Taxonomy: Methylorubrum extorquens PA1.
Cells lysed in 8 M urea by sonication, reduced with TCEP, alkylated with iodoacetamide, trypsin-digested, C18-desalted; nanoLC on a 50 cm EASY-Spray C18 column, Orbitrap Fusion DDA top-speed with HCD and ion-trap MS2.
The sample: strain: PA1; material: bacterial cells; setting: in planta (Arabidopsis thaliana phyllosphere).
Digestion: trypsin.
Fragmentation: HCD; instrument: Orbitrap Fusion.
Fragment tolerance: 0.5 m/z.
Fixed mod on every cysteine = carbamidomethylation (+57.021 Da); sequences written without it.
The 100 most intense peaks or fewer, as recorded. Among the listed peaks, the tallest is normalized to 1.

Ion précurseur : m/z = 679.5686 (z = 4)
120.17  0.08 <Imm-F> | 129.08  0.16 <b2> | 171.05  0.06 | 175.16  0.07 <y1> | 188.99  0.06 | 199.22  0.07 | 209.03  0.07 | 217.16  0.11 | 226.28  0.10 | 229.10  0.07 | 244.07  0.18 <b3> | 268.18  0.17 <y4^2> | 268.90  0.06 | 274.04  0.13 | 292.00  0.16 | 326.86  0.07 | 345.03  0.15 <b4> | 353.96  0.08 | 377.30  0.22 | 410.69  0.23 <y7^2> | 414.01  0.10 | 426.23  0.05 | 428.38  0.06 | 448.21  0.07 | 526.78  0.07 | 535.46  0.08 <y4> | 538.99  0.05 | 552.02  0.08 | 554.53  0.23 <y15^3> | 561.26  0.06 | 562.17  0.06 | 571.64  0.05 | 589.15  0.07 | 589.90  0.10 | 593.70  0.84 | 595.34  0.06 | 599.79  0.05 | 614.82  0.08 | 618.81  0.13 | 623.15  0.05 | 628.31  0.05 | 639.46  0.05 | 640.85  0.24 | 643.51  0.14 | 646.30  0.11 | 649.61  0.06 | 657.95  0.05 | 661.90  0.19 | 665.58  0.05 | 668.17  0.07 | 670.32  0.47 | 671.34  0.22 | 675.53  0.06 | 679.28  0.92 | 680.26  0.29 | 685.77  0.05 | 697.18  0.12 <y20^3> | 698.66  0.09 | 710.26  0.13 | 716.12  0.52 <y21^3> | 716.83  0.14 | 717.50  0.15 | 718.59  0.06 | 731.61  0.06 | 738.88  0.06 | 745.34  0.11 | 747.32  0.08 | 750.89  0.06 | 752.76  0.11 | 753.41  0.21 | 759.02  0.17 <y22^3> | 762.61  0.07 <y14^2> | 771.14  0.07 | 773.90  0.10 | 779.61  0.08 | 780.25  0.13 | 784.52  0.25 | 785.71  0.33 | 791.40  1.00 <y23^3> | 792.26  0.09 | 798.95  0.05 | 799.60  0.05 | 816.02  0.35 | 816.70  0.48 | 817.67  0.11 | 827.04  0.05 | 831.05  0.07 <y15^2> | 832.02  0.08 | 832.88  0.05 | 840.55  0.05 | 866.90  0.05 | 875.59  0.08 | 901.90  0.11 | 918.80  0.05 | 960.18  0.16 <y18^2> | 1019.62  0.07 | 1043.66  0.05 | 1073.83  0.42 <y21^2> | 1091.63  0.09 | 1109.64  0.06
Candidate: GADTPQGGLSGNHGADTPFDLGDGFRR, confident
Elemental formula: C114H171N37O41; Bonds covered: 12 of 26; Order not shown by the fragments: G1-A2, G8-L9, S10-N12, G14-D20, L21-D23, G24-R26